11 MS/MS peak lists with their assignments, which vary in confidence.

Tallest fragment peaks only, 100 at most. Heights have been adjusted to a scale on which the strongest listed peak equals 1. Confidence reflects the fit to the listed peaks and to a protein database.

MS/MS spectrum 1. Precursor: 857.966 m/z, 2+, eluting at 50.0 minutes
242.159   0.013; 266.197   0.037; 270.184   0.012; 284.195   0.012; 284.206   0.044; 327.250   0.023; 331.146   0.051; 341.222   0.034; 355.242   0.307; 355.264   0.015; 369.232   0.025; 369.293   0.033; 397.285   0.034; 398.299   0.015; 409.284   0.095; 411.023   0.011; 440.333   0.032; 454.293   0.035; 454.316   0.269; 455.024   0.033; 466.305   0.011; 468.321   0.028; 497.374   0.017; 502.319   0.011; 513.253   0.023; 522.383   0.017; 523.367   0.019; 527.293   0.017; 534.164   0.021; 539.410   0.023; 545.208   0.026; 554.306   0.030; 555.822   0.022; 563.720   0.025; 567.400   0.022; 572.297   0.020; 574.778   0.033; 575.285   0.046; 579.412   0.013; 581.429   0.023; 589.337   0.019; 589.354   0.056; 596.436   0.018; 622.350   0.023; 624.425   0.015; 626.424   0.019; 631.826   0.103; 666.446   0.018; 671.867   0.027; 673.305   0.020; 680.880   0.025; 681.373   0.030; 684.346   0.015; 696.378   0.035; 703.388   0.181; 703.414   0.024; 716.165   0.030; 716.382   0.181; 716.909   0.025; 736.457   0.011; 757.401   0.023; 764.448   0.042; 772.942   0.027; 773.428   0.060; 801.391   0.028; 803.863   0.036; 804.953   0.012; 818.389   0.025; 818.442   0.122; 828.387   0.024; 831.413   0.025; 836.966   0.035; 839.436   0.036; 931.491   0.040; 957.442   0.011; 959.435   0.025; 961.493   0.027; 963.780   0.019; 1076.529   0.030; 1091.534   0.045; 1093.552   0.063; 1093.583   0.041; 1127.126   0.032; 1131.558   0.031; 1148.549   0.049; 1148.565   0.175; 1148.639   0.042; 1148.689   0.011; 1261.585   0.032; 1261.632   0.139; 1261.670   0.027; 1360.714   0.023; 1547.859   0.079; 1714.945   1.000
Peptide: GILAVLGC[Carbamidomethyl]IDNSQAKR (prob. 99%)
Measured neutral mass: 1713.917 Da
Peaks accounted for:
  502.319 y4
  589.337 y5
  703.388 y6
  931.491 y8
  1091.534 y9
  1148.549 y10
  574.778 y10++
  1261.632 y11
  1360.714 y12
  716.382 y13++
  284.195 b3
  801.391 y7-NH3
  575.285 y10++ isotope

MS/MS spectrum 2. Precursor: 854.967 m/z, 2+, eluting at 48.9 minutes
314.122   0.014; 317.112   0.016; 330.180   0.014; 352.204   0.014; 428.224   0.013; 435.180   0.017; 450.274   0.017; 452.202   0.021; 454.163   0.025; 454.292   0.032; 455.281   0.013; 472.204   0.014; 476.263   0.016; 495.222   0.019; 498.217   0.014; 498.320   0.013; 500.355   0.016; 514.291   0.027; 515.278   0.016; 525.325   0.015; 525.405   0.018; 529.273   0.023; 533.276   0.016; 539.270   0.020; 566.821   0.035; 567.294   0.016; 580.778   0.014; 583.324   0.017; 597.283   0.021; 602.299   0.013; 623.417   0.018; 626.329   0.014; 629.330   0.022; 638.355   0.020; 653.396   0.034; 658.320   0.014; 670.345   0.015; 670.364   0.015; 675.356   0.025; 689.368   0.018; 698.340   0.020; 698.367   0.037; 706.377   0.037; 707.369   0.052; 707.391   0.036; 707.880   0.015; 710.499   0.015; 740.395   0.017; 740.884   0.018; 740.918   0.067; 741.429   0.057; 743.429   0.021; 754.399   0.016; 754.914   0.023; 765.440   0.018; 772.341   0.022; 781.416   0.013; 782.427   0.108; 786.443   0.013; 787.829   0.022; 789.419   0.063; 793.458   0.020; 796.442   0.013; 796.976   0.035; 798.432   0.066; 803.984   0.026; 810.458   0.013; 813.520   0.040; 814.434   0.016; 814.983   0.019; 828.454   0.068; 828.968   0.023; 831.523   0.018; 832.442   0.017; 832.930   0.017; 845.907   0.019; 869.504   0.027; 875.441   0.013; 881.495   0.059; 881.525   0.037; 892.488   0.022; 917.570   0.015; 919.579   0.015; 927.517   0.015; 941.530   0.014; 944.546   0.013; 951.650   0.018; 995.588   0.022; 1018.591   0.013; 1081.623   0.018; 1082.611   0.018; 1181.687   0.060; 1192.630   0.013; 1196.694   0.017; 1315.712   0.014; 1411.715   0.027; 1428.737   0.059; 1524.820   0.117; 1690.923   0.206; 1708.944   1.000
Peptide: IALTDNSIVEQALGKH (prob. 85%)
Measured neutral mass: 1707.919 Da
Peaks accounted for:
  525.325 y5
  782.427 y7
  881.495 y8
  1081.623 y10
  1411.715 y13
  706.377 y13++
  1524.820 y14
  798.432 y15++
  514.291 b5
  828.454 b8
  927.517 b9
  754.399 y14-NH3++
  789.419 y15-H2O++
  698.340 b7-NH3
  810.458 b8-H2O
  1708.944 precursor

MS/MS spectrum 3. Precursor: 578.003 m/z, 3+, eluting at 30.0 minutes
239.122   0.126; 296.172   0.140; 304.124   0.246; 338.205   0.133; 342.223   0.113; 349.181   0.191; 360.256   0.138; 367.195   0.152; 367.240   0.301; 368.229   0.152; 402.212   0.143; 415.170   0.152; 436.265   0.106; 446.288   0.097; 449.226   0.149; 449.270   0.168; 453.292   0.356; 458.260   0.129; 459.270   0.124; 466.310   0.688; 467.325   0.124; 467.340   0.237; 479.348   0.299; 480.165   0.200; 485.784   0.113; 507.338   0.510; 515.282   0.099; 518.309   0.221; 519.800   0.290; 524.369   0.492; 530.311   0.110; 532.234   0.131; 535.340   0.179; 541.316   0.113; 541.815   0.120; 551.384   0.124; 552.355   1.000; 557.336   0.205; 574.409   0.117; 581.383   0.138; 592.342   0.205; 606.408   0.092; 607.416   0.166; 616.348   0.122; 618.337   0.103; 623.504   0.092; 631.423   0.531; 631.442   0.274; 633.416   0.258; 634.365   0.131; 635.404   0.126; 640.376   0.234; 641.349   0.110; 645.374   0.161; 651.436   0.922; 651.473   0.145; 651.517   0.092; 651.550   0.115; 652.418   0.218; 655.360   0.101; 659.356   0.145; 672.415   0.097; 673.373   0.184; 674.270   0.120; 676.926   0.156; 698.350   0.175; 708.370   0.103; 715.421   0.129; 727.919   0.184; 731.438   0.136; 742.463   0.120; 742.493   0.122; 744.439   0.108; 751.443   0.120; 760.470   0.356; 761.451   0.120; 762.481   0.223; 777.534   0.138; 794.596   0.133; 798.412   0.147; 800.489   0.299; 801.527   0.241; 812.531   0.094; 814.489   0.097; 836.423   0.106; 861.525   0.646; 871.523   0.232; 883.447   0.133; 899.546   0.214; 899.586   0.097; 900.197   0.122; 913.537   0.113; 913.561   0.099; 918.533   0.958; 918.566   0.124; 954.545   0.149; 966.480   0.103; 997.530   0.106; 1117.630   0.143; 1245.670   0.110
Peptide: K[Carbamidomethyl]GPLVVYGTEGSKIVK (prob. 30%)
Measured neutral mass: 1730.987 Da
Peaks accounted for:
  574.409 y5
  631.423 y6
  760.470 y7
  861.525 y8
  918.533 y9
  541.316 y10++
  640.376 y12++
  453.292 b4
  552.355 b5
  651.436 b6
  814.489 b7
  871.523 b8
  436.265 b8++
  1245.670 b12
  742.463 y7-H2O
  535.340 b5-NH3
  633.416 b6-H2O
  954.545 b9-H2O
  541.815 y10++ isotope

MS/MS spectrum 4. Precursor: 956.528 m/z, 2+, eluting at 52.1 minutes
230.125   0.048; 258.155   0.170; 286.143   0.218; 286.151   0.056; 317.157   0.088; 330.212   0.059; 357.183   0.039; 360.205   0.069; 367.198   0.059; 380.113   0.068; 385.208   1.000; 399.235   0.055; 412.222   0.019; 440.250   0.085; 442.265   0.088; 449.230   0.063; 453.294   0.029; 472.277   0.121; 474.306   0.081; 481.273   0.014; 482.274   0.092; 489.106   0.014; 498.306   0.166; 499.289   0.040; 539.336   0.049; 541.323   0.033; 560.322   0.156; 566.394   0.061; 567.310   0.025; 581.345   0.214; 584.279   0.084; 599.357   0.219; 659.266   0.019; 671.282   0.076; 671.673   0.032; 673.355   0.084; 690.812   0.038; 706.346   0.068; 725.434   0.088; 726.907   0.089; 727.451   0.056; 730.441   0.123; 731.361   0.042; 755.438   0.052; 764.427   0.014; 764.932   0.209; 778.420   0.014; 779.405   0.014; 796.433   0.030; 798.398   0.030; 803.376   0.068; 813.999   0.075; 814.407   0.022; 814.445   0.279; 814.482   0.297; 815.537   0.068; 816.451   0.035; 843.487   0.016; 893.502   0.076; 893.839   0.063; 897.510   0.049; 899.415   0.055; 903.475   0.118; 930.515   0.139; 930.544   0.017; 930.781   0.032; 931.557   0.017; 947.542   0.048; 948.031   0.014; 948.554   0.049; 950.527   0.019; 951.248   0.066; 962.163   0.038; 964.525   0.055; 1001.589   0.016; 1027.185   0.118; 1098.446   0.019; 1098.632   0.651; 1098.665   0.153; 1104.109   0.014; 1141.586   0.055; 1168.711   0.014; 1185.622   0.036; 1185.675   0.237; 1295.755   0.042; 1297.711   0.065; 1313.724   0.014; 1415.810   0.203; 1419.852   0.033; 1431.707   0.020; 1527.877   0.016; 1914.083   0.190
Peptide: [Carbamidomethyl]-DIVLTQSPASLAVSLGQR (prob. 70%); alternatively D[Carbamidomethyl]IVLTQSPASLAVSLGQR (prob. 5%)
Positional isomers that this scan does not fully resolve.
Measured neutral mass: 1911.041 Da
Peaks accounted for (first sequence):
  360.205 y3
  560.322 y5
  730.441 y7
  930.544 y9
  1001.589 y10
  1098.632 y11
  1185.675 y12
  1313.724 y13
  1527.877 y15
  764.427 y15++
  286.143 b2
  385.208 b3
  498.306 b4
  599.357 b5
  814.445 b7
  286.151 y2-NH3
  755.438 y15-H2O++
  367.198 b3-H2O
  581.345 b5-H2O
  796.433 b7-H2O
  893.502 b8-H2O
  964.525 b9-H2O
  947.542 precursor-H2O++
  948.031 precursor-NH3++

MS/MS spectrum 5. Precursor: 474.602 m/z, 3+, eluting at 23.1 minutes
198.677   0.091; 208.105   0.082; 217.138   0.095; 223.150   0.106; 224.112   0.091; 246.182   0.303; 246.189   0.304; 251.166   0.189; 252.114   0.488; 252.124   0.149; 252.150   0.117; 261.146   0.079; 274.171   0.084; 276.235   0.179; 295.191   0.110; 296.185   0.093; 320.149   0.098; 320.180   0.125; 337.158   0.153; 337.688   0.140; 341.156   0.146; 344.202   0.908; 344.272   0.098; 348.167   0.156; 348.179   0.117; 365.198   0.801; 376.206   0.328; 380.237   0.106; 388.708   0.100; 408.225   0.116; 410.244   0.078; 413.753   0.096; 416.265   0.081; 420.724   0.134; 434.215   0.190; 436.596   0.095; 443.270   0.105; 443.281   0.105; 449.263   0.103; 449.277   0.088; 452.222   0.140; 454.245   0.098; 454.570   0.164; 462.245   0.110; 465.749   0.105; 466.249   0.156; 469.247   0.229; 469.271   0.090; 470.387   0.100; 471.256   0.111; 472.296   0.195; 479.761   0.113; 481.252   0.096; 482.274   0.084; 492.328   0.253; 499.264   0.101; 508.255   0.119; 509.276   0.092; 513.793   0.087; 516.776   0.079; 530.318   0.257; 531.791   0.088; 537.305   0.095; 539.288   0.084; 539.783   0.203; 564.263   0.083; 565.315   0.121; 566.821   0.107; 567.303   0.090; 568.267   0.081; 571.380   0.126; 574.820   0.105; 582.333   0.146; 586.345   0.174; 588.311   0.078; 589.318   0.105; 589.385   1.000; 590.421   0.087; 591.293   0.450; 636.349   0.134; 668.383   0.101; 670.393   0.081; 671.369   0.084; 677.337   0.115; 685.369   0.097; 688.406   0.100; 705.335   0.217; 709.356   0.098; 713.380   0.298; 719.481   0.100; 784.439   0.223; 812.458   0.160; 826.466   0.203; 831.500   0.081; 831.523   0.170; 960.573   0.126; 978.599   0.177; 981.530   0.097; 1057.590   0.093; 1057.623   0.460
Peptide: [Carbamidomethyl]-GHLPENKPFVVK (prob. 65%); alternatively GH[Carbamidomethyl]LPENKPFVVK (prob. 10%)
Positional isomers that this scan does not fully resolve.
Measured neutral mass: 1420.784 Da
Peaks accounted for (first sequence):
  246.182 y2
  492.328 y4
  589.385 y5
  295.191 y5++
  831.500 y7
  416.265 y7++
  960.573 y8
  1057.590 y9
  252.114 b2
  365.198 b3
  462.245 b4
  591.293 b5
  705.335 b6
  465.749 b8++
  539.288 b9++
  224.112 a2
  677.337 a6

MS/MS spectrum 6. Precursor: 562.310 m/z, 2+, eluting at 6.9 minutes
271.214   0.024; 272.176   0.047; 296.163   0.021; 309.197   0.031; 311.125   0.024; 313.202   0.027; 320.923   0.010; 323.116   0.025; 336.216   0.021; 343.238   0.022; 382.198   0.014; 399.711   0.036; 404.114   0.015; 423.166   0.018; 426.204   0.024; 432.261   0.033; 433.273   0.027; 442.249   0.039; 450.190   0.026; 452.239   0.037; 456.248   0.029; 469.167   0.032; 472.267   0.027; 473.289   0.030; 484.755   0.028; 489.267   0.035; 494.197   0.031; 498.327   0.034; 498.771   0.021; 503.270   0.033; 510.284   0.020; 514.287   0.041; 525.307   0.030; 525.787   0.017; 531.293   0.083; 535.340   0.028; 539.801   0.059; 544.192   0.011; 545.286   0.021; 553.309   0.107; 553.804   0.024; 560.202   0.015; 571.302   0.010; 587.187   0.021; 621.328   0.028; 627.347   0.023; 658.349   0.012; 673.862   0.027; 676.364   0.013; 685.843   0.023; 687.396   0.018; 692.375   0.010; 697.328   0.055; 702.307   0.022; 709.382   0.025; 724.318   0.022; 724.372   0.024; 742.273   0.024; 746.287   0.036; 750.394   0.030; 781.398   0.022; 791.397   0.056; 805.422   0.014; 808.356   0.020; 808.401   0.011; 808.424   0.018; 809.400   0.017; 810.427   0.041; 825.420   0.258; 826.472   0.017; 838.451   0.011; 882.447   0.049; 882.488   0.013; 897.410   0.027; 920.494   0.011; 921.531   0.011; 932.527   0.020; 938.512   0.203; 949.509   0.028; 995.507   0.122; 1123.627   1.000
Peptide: K[Carbamidomethyl]LTYEERK (prob. 25%); alternatively [Carbamidomethyl]-KLTYEERK (prob. 10%)
Positional isomers that this scan does not fully resolve.
Measured neutral mass: 1122.605 Da
Peaks accounted for (first sequence):
  432.261 y3
  724.372 y5
  825.420 y6
  938.512 y7
  692.375 b5
  489.267 b7++
  808.401 y6-NH3
  920.494 y7-H2O
  271.214 a2
  553.309 precursor-H2O++
  553.804 precursor-NH3++
  1123.627 precursor

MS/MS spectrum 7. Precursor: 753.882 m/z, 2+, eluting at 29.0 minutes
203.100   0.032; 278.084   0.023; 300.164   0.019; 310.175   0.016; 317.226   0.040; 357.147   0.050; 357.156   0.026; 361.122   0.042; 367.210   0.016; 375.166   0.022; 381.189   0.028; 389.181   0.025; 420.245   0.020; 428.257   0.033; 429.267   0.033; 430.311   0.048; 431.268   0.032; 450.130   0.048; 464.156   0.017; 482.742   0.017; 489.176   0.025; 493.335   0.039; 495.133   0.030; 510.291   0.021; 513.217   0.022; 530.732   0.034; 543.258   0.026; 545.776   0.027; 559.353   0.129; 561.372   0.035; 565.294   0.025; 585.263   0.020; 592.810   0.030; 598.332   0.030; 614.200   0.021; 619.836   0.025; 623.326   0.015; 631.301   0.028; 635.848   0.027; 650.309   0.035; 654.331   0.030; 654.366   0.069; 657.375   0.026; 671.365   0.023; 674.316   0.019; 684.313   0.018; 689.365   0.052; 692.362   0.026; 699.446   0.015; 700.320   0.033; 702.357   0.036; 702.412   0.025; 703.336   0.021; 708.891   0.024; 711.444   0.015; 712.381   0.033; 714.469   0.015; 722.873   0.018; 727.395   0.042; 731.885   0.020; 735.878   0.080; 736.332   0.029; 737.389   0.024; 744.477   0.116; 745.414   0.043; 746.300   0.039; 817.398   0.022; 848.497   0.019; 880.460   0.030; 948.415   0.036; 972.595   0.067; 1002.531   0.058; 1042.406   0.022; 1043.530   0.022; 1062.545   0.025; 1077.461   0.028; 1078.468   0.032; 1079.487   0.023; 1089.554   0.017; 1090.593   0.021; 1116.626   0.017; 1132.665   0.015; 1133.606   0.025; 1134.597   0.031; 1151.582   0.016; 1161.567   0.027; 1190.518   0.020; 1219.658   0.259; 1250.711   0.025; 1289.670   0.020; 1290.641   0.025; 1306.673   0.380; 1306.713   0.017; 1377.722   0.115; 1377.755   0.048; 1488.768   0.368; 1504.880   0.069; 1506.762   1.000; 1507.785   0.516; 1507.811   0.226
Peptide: EASSC[Carbamidomethyl]DLK[Carbamidomethyl]ELVAK (prob. 40%)
Measured neutral mass: 1505.749 Da
Peaks accounted for:
  317.226 y3
  430.311 y4
  559.353 y5
  744.477 y6
  972.595 y8
  1219.658 y10
  1306.673 y11
  1377.722 y12
  689.365 y12++
  948.415 b8
  1077.461 b9
  1190.518 b10
  1289.670 y11-NH3
  357.147 b4-H2O
  530.732 b9-NH3++
  1506.762 precursor
  1078.468 b9 isotope

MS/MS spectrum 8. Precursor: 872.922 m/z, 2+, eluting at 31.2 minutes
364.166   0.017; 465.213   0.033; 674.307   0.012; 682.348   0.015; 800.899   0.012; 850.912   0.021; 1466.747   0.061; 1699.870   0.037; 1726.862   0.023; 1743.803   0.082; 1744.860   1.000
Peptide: none found
Measured neutral mass: 1743.829 Da

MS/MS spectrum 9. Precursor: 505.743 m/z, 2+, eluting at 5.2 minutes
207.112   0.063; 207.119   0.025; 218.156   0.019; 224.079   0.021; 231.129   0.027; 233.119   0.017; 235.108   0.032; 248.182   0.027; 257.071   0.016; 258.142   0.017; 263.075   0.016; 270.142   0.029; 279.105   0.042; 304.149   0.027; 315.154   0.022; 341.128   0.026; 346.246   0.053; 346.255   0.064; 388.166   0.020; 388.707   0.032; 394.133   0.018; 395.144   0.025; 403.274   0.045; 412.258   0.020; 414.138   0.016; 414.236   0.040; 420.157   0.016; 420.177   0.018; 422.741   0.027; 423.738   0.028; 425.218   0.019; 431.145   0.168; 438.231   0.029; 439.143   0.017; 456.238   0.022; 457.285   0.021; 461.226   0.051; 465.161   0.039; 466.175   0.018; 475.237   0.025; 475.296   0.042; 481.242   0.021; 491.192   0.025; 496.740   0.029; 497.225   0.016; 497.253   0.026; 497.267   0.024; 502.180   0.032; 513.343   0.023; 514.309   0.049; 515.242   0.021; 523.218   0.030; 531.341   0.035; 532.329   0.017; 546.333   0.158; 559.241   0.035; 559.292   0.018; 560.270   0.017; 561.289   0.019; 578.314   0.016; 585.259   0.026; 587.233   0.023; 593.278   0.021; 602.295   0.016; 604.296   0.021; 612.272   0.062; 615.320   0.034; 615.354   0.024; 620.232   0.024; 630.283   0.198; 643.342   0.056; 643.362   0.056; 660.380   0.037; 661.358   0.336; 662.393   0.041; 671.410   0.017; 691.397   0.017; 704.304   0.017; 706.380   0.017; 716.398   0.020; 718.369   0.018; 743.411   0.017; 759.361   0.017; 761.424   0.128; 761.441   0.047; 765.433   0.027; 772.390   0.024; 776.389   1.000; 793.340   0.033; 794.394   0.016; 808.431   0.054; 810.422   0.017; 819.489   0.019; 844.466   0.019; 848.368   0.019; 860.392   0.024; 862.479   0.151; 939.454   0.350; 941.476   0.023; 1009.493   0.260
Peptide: AYDDAEKAK (prob. 99%)
Measured neutral mass: 1009.471 Da
Peaks accounted for:
  218.156 y2
  346.246 y3
  475.296 y4
  546.333 y5
  661.358 y6
  776.389 y7
  939.454 y8
  235.108 b2
  465.161 b4
  793.340 b7
  457.285 y4-H2O
  643.342 y6-H2O
  759.361 y7-NH3
  461.226 y8-H2O++
  388.166 b7-H2O++
  207.112 a2
  496.740 precursor-H2O++
  497.225 precursor-NH3++
  431.145 internal DDAE

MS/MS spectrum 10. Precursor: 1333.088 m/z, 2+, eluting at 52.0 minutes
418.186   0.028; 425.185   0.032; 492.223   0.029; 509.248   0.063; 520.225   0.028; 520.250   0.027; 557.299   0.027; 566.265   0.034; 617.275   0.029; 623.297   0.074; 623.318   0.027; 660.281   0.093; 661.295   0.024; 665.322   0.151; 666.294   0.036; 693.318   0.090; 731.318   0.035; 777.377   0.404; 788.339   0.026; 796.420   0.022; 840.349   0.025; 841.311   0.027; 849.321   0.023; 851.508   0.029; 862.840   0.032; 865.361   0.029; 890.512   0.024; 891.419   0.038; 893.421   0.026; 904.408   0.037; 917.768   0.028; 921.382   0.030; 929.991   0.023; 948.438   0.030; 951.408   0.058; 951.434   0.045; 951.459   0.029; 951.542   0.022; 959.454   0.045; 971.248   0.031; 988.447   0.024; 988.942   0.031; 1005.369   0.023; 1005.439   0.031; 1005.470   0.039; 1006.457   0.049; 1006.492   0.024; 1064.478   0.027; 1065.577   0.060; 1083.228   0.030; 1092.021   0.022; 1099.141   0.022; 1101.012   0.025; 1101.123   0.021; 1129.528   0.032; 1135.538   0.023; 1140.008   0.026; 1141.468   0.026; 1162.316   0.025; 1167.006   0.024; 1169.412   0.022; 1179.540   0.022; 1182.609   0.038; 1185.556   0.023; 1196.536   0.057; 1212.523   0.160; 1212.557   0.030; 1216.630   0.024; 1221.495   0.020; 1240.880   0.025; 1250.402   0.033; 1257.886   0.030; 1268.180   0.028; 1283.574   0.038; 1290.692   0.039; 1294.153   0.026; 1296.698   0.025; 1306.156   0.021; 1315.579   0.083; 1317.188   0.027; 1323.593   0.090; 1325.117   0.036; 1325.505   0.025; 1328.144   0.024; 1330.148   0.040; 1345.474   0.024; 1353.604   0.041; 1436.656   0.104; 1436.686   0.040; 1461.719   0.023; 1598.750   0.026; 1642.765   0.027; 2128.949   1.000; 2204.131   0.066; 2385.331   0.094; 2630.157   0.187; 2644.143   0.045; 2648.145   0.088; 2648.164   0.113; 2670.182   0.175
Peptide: QFGGFPGGGYGGFPGGGYGGNPGGGYGNR (prob. 90%)
Measured neutral mass: 2664.161 Da
Peaks accounted for:
  509.248 y4
  566.265 y5
  623.297 y6
  777.377 y8
  891.419 y9
  948.438 y10
  1005.439 y11
  1436.656 y16
  2128.949 y24
  1167.006 y26++
  492.223 y4-NH3
  988.447 y11-NH3
  520.225 b5-NH3
  617.275 b6-NH3
  731.318 b8-NH3
  788.339 b9-NH3
  951.408 b10-NH3
  1064.478 b12-H2O
  1212.523 b13-NH3
  425.185 internal YGGF

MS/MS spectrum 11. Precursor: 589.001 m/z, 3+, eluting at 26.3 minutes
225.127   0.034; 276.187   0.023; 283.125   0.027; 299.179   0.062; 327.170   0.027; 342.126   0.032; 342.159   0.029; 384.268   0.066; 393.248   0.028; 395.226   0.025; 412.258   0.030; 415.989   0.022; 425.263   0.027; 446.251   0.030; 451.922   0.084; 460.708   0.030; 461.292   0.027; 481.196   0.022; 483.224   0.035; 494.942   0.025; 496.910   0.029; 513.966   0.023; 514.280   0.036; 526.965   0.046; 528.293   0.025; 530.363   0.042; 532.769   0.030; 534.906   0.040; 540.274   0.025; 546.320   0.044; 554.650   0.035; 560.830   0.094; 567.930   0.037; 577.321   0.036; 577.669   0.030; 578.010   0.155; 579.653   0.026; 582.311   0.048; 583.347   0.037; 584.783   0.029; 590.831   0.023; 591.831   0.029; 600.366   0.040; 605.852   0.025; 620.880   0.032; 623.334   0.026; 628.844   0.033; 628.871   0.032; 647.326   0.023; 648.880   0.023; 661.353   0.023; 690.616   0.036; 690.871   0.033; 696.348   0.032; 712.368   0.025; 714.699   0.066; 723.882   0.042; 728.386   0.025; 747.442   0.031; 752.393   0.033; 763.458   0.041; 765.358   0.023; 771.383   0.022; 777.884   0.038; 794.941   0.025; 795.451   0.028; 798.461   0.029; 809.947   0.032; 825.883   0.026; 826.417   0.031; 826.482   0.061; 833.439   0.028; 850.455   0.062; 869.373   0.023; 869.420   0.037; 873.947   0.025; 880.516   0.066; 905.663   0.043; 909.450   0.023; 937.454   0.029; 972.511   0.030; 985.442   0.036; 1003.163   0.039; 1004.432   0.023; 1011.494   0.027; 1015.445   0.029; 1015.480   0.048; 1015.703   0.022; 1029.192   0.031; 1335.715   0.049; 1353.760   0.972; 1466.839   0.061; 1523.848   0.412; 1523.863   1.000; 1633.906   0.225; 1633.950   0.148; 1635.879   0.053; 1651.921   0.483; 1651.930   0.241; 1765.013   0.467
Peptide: IQGIPHLRPTEYK[Carbamidomethyl]R (prob. 25%); alternatively IQGIPHLRPTE[Carbamidomethyl]YKR (prob. 10%)
Positional isomers that this scan does not fully resolve.
Measured neutral mass: 1763.981 Da
Peaks accounted for (first sequence):
  850.455 y6
  628.844 y9++
  1353.760 y10
  1466.839 y11
  1523.848 y12
  1651.921 y13
  299.179 b3
  412.258 b4
  833.439 y6-NH3
  1335.715 y10-H2O
  1633.906 y13-H2O
  225.127 b2-NH3
  395.226 b4-NH3
  384.268 a4
  1765.013 precursor
  461.292 internal IPHL

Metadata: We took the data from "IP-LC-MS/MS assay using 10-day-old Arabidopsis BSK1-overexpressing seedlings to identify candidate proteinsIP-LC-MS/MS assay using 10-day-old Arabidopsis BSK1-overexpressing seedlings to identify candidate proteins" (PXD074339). The sample analysed here came from Arabidopsis thaliana. The sample: material: seedlings; time: 10 days; extract: anti-GFP immunoprecipitation. The peptides result from digestion with trypsin. Mass spectrometer: timsTOF Pro. Fragmentation method: CID.